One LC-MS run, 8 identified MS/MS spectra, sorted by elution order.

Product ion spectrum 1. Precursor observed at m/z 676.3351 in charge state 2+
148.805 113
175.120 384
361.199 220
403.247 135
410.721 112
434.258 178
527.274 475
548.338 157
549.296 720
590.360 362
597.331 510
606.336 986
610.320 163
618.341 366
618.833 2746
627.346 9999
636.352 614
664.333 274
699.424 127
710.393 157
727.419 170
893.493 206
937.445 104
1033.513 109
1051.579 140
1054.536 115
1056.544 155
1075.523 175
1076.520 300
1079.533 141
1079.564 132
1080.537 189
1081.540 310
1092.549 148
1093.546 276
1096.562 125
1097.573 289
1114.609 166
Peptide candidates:
#1 (+304.21)-ERHPS(+79.97)WR (prob. 99%)
Modifications: a TMTpro tag on the N-terminus and phosphorylation on S5
Marked peaks: 175.120 = y1, 361.199 = y2, 410.721 = y6-H3PO4++, 434.258 = b1, 527.274 = y4-H3PO4, 590.360 = b2, 627.346 = precursor-H3PO4++, 664.333 = y5-H3PO4, 699.424 = a3, 710.393 = b3-NH3, 727.419 = b3, 893.493 = b5-H3PO4, 1079.564 = b6-H3PO4

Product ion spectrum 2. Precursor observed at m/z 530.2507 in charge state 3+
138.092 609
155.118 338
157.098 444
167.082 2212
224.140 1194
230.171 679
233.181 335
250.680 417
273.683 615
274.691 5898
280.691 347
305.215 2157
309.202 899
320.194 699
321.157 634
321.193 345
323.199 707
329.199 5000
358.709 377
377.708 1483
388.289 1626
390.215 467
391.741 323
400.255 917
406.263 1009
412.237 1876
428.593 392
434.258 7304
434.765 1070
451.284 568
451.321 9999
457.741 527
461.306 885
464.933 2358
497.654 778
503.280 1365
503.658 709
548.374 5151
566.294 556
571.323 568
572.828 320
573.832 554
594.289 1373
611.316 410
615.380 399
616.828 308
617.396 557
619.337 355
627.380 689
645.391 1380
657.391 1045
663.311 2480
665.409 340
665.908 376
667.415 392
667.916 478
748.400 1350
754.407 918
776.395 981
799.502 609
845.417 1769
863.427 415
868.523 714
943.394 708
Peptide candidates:
#1 (+304.21)-EC(+57.02)S(+79.97)LS(+79.97)PK(+304.21) (prob. 99%)
Modifications: a TMTpro tag on the N-terminus, carbamidomethylation on C2, phosphorylation on S3, phosphorylation on S5 and a TMTpro tag on K7
Marked peaks: 274.691 = y2++, 305.215 = intact tag, 309.202 = y3-H3PO4++, 406.263 = a1, 434.258 = b1, 451.321 = y1, 548.374 = y2, 566.294 = a2, 594.289 = b2, 617.396 = y3-H3PO4, 663.311 = b3-H3PO4, 776.395 = b4-H3PO4, 943.394 = b5-H3PO4

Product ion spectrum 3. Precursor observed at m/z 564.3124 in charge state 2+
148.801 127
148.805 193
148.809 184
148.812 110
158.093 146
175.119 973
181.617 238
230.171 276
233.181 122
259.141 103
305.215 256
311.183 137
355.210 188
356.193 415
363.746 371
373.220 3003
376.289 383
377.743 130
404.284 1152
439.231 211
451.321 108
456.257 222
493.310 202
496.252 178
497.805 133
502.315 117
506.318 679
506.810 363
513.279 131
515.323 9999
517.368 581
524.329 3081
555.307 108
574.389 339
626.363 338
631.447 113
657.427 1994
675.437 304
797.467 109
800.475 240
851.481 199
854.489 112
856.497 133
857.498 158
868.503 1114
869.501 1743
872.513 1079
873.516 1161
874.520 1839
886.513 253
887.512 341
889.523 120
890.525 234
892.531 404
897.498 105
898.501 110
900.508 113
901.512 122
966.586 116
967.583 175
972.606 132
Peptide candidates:
#1 (+304.21)-VLGT(+79.97)PTR (prob. 99%)
Modifications: a TMTpro tag on the N-terminus and phosphorylation on T4
Marked peaks: 158.093 = y1-NH3, 175.119 = y1, 259.141 = y2-NH3, 305.215 = intact tag, 355.210 = y3-H2O, 356.193 = y3-NH3, 373.220 = y3, 376.289 = a1, 404.284 = b1, 456.257 = y4-H3PO4, 513.279 = y5-H3PO4, 515.323 = precursor-H3PO4++, 517.368 = b2, 555.307 = precursor-H2O++, 574.389 = b3, 626.363 = y6-H3PO4, 657.427 = b4-H3PO4

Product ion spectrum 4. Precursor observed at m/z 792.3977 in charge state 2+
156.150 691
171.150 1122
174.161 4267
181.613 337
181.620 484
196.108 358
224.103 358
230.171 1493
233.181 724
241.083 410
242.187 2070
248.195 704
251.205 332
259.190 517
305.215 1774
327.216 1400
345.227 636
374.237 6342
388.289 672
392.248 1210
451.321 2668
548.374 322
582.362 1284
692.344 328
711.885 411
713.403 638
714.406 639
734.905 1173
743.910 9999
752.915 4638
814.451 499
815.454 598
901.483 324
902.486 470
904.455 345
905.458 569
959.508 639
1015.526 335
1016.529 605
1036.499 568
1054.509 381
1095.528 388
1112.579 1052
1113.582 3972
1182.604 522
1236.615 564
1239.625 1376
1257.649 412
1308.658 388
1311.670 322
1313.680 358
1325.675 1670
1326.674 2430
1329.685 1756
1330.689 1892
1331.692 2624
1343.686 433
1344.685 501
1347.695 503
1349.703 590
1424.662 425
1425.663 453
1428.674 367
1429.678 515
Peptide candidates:
#1 (+304.21)-S(+79.97)PGGSTMMK(+304.21) (prob. 90%)
Modifications: a TMTpro tag on the N-terminus, phosphorylation on S1 and a TMTpro tag on K9
Marked peaks: 305.215 = intact tag, 451.321 = y1, 582.362 = y2, 713.403 = y3, 814.451 = y4, 901.483 = y5, 904.455 = b7-H3PO4, 1015.526 = y7, 1112.579 = y8

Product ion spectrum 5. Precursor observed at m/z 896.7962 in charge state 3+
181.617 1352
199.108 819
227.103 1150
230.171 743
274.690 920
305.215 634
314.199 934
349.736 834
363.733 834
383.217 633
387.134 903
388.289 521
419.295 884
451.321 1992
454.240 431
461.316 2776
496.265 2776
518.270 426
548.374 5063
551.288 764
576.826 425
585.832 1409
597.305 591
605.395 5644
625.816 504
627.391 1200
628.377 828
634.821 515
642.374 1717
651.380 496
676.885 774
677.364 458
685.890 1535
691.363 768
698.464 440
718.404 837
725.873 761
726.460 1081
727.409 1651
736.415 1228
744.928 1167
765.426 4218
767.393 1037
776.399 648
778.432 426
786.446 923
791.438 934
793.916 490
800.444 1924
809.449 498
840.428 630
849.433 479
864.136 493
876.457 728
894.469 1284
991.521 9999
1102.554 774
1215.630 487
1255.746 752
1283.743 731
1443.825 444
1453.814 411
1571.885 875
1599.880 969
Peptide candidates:
#1 (+304.21)-RPS(+79.97)VTQGTGLSTQPEC(+57.02)GPK(+304.21) (prob. 98%)
Modifications: a TMTpro tag on the N-terminus, phosphorylation on S3, carbamidomethylation on C16 and a TMTpro tag on K19
Marked peaks: 199.108 = internal-PE-CO, 227.103 = internal-PE, 274.690 = y2++, 305.215 = intact tag, 314.199 = b3-H3PO4++, 363.733 = b4-H3PO4++, 383.217 = y4++, 387.134 = internal-PEC(+57.02), 451.321 = y1, 454.240 = b5-H2O++, 461.316 = b1, 496.265 = y6++, 518.270 = b6-H2O++, 548.374 = y2, 551.288 = y7-H2O++, 585.832 = b9-H3PO4++, 597.305 = b8-H2O++, 605.395 = y3, 625.816 = b9-H2O++, 627.391 = b3-H3PO4, 634.821 = b9++, 642.374 = b10-H3PO4++, 685.890 = b11-H3PO4++, 691.363 = b10++, 725.873 = b11-H2O++, 726.460 = b4-H3PO4, 736.415 = b12-H3PO4++, 765.426 = y4, 776.399 = b12-H2O++, 800.444 = b13-H3PO4++, 840.428 = b13-H2O++, 849.433 = b13++, 864.136 = precursor-H3PO4+++, 876.457 = y5-H2O, 894.469 = y5, 991.521 = y6, 1102.554 = y7-NH3, 1283.743 = b10-H3PO4, 1599.880 = b13-H3PO4

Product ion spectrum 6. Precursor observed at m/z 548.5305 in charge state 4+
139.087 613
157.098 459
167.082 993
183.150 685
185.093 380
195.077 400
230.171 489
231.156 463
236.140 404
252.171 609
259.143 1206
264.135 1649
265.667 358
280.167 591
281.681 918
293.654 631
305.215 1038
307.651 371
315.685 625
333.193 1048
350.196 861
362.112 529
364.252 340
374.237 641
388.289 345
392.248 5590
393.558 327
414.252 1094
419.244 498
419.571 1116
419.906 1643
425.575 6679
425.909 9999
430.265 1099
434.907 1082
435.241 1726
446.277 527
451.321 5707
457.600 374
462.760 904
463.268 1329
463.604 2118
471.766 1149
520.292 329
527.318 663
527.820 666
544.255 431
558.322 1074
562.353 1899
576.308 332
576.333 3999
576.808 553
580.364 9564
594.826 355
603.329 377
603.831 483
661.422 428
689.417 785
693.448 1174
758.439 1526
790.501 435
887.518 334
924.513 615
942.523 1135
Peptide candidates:
#1 (+304.21)-SPSLS(+79.97)PSPPS(+79.97)PIEK(+304.21) (prob. 85%)
#2 (+304.21)-SPSLSPS(+79.97)PPS(+79.97)PIEK(+304.21) (prob. 15%)
The peaks do not settle the modification site.
Modifications: a TMTpro tag on the N-terminus, phosphorylation on S5, phosphorylation on S10 and a TMTpro tag on K14
Marked peaks, taking the likeliest candidate: 157.098 = internal-PS-CO, 167.082 = internal-PS-H2O, 185.093 = internal-PS, 281.681 = y2-H2O++, 305.215 = intact tag, 362.112 = internal-PPS(+79.97), 364.252 = a1, 392.248 = b1, 430.265 = y5-H3PO4++, 451.321 = y1, 527.318 = y7-H3PO4++, 527.820 = y7-H3PO4++ isotope, 558.322 = b3-H2O, 562.353 = y2-H2O, 576.308 = y7++, 576.333 = b3, 580.364 = y2, 661.422 = a4, 689.417 = b4, 693.448 = y3, 758.439 = b5-H3PO4, 790.501 = y4, 942.523 = b7-H3PO4

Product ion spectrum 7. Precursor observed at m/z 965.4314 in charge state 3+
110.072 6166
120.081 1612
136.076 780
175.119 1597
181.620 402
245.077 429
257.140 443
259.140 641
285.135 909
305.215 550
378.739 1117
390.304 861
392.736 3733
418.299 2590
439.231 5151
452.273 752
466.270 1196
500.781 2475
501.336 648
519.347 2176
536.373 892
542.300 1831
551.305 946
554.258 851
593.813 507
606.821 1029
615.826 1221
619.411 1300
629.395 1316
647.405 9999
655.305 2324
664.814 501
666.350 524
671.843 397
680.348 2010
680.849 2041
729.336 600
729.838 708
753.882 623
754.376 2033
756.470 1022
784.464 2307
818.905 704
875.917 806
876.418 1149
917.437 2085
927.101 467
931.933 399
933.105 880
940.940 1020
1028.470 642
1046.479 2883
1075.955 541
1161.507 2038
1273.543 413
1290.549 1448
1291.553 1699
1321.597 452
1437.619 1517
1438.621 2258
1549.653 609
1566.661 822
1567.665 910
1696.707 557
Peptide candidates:
#1 (+304.21)-ITQHFS(+79.97)TEEFEDEYVTDYTR (prob. 95%)
Modifications: a TMTpro tag on the N-terminus and phosphorylation on S6
Marked peaks: 110.072 = H immonium, 120.081 = F immonium, 136.076 = Y immonium, 175.119 = y1, 245.077 = internal-ED, 257.140 = internal-HF-CO, 259.140 = y2-NH3, 285.135 = internal-HF, 305.215 = intact tag, 390.304 = a1, 392.736 = b4++, 418.299 = b1, 439.231 = y3, 466.270 = b5++, 500.781 = b6-H3PO4++, 501.336 = b2-H2O, 519.347 = b2, 551.305 = b7-H3PO4++, 554.258 = y4, 615.826 = b8-H3PO4++, 619.411 = a3, 629.395 = b3-H2O, 647.405 = b3, 655.305 = y5, 664.814 = b8++, 680.348 = b9-H3PO4++, 680.849 = b9-H3PO4++ isotope, 729.336 = b9++, 729.838 = b9++ isotope, 753.882 = b10-H3PO4++, 754.376 = y6, 756.470 = a4, 784.464 = b4, 875.917 = b12-H3PO4++, 876.418 = b12-H3PO4++ isotope, 917.437 = y7, 1028.470 = y8-H2O, 1046.479 = y8, 1161.507 = y9, 1290.549 = y10, 1291.553 = y10 isotope, 1437.619 = y11, 1438.621 = y11 isotope, 1566.661 = y12, 1567.665 = y12 isotope

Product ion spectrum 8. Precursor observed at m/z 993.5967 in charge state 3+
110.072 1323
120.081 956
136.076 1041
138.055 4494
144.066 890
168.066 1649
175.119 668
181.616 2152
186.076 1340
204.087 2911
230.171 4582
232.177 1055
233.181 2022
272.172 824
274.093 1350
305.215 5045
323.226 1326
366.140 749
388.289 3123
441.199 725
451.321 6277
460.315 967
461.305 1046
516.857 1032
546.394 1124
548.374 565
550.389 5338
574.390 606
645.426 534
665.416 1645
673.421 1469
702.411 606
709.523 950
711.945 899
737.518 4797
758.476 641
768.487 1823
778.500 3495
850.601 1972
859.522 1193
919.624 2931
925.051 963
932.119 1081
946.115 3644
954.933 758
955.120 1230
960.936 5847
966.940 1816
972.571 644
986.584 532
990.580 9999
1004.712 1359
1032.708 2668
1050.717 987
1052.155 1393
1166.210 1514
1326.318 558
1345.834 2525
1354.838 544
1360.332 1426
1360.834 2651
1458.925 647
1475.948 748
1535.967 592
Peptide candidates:
#1 (+304.21)-K(+304.21)LS(+79.97)LPTDLK(+304.21)PDLDVK(+304.21) (prob. 99%)
Modifications: a TMTpro tag on the N-terminus, a TMTpro tag on K1, phosphorylation on S3, a TMTpro tag on K9 and a TMTpro tag on K15
Marked peaks: 305.215 = intact tag, 441.199 = internal-PDLD, 451.321 = y1, 460.315 = b3-H3PO4++, 516.857 = b4-H3PO4++, 546.394 = internal-LK(+304.21), 550.389 = y2, 665.416 = y3, 673.421 = b7-H3PO4++, 709.523 = a1, 711.945 = y7++, 737.518 = b1, 758.476 = internal-DLK(+304.21)P, 768.487 = y8++, 778.500 = y4, 850.601 = b2, 859.522 = internal-PTDLK(+304.21), 919.624 = b3-H3PO4, 925.051 = y11++, 946.115 = b9-H3PO4++, 960.936 = precursor-H3PO4+++, 972.571 = y6-H2O, 986.584 = b9-NH3++, 990.580 = y6, 1032.708 = b4-H3PO4, 1052.155 = b11-H3PO4++, 1166.210 = b13-H3PO4++, 1345.834 = b7-H3PO4, 1458.925 = b8-H3PO4, 1535.967 = y8

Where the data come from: Sampled organism(s): Mus musculus. Substantia nigra lysed in urea/SDS EPPS buffer, reduced, alkylated, SP3 cleanup, Lys-C/trypsin digestion, TMTpro labelling and pooling; Fe-NTA phosphopeptide enrichment, flow-through for total proteome with basic reversed-phase fractionation; Orbitrap Fusion Lumos/Eclipse LC-MS/MS. Conditions of this sample: strain: C57BL/6J; material: substantia nigra; extract: phosphopeptide enrichment (Fe-NTA); method: TMTpro multiplex, Orbitrap LC-MS/MS; mixed conditions: alpha-synuclein monomer or preformed fibril injection, normoxia (21% oxygen) or hypoxia (11% oxygen). The protease here was trypsin. Ions fragmented via HCD.